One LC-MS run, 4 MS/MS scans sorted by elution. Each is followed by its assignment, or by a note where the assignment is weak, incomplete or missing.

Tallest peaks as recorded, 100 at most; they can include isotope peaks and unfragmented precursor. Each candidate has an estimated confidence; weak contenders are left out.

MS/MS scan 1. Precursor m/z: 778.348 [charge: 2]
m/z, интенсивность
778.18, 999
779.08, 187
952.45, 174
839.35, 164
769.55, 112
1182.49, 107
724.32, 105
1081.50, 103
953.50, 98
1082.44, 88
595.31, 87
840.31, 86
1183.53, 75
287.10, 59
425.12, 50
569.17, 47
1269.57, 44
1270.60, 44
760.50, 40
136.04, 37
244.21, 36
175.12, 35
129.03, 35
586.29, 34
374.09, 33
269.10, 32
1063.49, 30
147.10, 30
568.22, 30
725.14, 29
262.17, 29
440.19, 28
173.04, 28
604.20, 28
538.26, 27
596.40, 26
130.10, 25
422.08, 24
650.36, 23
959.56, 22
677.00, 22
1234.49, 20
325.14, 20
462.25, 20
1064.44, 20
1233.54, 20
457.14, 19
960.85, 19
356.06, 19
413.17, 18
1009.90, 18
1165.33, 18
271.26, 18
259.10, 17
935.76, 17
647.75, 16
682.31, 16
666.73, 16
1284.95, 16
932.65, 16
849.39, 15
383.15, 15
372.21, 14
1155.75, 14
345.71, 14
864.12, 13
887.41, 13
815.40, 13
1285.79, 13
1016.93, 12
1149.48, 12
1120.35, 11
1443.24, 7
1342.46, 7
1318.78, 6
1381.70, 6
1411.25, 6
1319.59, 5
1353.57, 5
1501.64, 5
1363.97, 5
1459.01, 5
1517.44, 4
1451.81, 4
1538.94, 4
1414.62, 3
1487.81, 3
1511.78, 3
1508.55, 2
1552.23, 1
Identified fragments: y(8) 952.45, y(7) 839.35, precursor-H2O++ 769.55, y(10) 1182.49, y(6) 724.32, y(9) 1081.50, y(8) 13C 953.50, y(9) 13C 1082.44, y(5) 595.31, y(7) 13C 840.31, y(10) 13C 1183.53, b(3) 287.10, y(3) 425.12, y(11) 1269.57, y(11) 13C 1270.60, immonium Y 136.04, y(2)-H2O 244.21, y(1) 175.12, b(6)-H2O 586.29, b(4) 374.09, b(3)-H2O 269.10, y(9)-H2O 1063.49, y(6) 13C 725.14, y(2) 262.17, b(2) 173.04, b(6) 604.20, y(4) 538.26, y(5) 13C 596.40, b(5)-H2O 457.14, b(4)-H2O 356.06, a(3) 259.10, b(8)-NH3 815.40, b(13) 1381.70, a(13) 1353.57
Ranked matches:
1) N(deam)GNSTEIDEGLYSR	confident, 98%
Calculated monoisotopic mass: 1554.6798 Da
Measured neutral mass: 1554.681 Da

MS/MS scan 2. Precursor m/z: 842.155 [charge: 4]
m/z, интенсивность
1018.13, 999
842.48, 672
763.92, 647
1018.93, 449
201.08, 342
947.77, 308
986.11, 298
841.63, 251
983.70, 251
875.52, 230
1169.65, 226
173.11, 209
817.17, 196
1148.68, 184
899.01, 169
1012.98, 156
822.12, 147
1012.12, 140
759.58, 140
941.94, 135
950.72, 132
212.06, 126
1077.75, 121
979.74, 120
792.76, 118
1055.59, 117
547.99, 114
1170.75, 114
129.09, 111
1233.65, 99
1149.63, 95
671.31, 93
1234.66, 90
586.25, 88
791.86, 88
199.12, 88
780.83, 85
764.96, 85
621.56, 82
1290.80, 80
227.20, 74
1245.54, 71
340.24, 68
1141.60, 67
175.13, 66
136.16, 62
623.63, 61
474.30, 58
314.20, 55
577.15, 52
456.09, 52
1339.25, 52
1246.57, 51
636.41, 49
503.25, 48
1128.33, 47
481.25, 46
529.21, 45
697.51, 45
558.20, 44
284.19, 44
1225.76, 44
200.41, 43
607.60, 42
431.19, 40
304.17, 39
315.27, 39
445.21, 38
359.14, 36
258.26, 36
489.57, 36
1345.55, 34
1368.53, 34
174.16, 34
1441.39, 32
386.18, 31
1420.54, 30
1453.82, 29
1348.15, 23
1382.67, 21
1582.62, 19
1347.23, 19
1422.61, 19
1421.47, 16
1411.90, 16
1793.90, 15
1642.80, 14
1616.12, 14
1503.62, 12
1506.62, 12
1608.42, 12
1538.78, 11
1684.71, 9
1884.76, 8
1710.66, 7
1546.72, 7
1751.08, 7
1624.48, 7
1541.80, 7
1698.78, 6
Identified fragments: y(28)+++ 1018.13, b(2) 201.08, y(26)+++ or b(17)++ 947.77, y(22)++ 1169.65, a(2) 173.11, y(16)++ 822.12, y(18)++ 950.72, y(29)+++ 1055.59, y(23)++ 1233.65, y(13)++ 671.31, y(1) 175.13, b(3) 314.20, b(23)++ 1225.76, y(4) 445.21, y(26)++ 1420.54, y(14)-NH3 1453.82, y(16) 1642.80
Ranked matches:
1) SLLPNFNLQGEDHQEGDEAGAARDLNQGVNR as its M+1 isotope	confident, 98%
Calculated monoisotopic mass: 3363.5828 Da
Measured neutral mass: 3364.591 Da (M+1 peak)

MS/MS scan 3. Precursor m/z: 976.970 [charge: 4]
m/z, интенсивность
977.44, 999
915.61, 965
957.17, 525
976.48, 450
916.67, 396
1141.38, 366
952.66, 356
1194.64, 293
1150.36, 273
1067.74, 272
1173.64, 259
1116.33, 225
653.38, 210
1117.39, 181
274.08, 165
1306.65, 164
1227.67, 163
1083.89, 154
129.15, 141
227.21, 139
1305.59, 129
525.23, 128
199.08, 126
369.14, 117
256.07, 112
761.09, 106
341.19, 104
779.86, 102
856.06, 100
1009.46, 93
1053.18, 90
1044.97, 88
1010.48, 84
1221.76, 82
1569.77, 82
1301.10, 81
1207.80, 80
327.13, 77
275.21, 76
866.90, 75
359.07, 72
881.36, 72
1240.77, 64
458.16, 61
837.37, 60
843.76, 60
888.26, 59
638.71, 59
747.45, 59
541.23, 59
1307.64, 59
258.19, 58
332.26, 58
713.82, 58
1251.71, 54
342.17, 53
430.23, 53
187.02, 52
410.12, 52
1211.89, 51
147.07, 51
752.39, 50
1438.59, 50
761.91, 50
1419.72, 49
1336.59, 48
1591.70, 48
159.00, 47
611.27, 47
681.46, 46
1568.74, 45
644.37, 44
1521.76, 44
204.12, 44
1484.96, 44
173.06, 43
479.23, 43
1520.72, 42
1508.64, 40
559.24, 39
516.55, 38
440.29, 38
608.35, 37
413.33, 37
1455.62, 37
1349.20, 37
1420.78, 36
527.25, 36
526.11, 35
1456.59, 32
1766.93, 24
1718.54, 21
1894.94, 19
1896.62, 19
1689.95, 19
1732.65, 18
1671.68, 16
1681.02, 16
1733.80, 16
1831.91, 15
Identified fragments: y(17)++ 915.61, y(18)-H3PO4++ or b(28)-H3PO4+++ 957.17, precursor-H3PO4++++ 952.66, y(31)+++ 1150.36, y(32)+++ 1173.64, y(30)+++ 1116.33, y(12)++ 653.38, b(3) 274.08, b(23)-H2O++ 1227.67, y(30)-H3PO4+++ 1083.89, y(1)-H2O 129.15, y(12) 1305.59, b(4)-H2O 369.14, b(3)-H2O 256.07, y(14)++ 761.09, y(21)+++ 779.86, y(9) 1009.46, b(24)++ 1301.10, y(34)-H3PO4+++ 1207.80, y(16)++ 866.90, b(5) 458.16, y(2)-NH3 258.19, y(3) 332.26, b(24)-H3PO4++ 1251.71, a(5) 430.23, b(2) 187.02, y(1) 147.07, a(2) 159.00, b(15) 1568.74, y(14) 13C 1521.76, y(4) 479.23, y(14) 1520.72, b(6) 559.24, b(5)-H2O 440.29, b(18) 1894.94
Ranked matches:
1) ADSIATFSFGNRETAPTKT(ph)PPDSKPQAAPTFNFGQK	fairly confident, 90%
Calculated monoisotopic mass: 3903.8469 Da
Measured neutral mass: 3903.851 Da

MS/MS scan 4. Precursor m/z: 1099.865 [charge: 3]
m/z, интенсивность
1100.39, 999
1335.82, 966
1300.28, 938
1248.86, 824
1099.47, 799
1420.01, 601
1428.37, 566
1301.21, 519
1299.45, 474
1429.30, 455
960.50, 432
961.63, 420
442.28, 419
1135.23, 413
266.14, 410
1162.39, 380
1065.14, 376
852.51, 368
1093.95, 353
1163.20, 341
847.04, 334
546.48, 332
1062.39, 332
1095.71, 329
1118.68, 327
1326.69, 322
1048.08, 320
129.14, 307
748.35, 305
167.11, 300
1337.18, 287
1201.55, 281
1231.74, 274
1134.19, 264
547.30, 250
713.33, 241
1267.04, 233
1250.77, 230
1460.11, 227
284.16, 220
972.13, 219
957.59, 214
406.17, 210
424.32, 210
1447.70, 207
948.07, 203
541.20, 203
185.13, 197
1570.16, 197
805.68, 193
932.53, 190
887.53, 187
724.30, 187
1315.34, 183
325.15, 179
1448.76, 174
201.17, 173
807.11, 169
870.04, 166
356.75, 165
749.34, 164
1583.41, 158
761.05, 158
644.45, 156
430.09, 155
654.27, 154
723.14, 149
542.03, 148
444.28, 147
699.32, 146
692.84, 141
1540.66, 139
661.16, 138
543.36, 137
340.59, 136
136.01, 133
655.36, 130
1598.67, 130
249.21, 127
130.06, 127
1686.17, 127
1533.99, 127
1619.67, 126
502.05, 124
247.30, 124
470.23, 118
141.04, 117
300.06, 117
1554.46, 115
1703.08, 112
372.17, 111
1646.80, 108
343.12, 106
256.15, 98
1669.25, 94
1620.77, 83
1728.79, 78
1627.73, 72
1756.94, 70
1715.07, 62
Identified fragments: y(26)++ 1335.82, y(25)++ 1300.28, y(24)++ 1248.86, y(8) 960.50, b(5) 442.28, y(22)++ 1162.39, precursor-H2O+++ 1093.95, y(4) 546.48, y(10) 1118.68, y(1)-H2O 129.14, y(6) 748.35, y(11) 1231.74, y(21)++ or b(23)++ 1134.19, b(5)-H2O or y(7)++ 424.32, y(13) 1447.70, y(30)++ 1570.16, b(4)-H2O 325.15, y(13) 13C 1448.76, y(6) 13C 749.34, b(7) 699.32, y(5) 661.16, y(15) 1619.67, b(2)-H2O 141.04, b(4) 343.12, b(3) 256.15, y(16)-H2O 1715.07
Ranked matches:
1) GTPSVWACTAGGTFNN(deam)ITASEISALVSDNREK	tentative, 45%
2) GTPSVWACTAGGTFN(deam)NITASEISALVSDNREK	tentative, 45%
Localization is not certain.
Measured neutral mass: 3296.573 Da

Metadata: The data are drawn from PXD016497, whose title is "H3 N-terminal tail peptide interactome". Species sampled: Xenopus laevis. Recorded for this sample: material: egg extract; extract: biotinylated H3.3 N-terminal tail peptide pull-down, streptavidin beads. Proteins were cut into peptides with trypsin. Acquisition: HCD on Orbitrap Fusion. Low-resolution MS/MS; allow 0.5 m/z on fragment masses.